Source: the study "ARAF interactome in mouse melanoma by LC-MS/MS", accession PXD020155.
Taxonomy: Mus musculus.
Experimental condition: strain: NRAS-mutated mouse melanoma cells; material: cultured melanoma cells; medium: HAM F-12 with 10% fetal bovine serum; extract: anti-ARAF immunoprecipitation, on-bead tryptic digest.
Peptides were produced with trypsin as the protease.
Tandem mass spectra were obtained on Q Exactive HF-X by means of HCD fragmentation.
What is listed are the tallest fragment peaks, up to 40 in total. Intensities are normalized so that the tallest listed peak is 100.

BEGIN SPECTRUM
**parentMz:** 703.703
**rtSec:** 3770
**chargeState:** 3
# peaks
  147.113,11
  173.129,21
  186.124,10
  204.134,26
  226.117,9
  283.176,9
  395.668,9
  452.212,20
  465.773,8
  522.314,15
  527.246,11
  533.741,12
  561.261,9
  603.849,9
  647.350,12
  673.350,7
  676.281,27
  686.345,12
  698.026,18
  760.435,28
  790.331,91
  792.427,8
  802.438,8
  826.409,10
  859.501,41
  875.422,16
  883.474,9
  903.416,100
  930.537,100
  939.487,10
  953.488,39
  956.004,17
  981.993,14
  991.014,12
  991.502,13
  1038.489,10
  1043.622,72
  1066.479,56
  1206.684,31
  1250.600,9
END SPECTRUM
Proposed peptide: RTSSEDNLYLAVLRASEGK (0.99)
Modified residues: none; Monoisotopic mass: 2108.0862 Da; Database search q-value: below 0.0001; Taxon: Mus musculus; Measured neutral mass: 2108.087 Da
Fragment assignments: y1 147.11, y2-H2O 186.12, y2 204.13, b7²⁺ 395.67, b8²⁺ 452.21, y9²⁺ 465.77, y10²⁺ 522.31, b9²⁺ 533.74, b5 561.26, y11²⁺ 603.85, y6 647.35, p-NH3³⁺ 698.03, y7 760.44, b7 790.33, y8 859.50, a8 875.42, b8 903.42, y9 930.54, b17²⁺ 953.49, b18²⁺ 981.99, a9 1038.49, y10 1043.62, b9 1066.48, y11 1206.68, b11 1250.60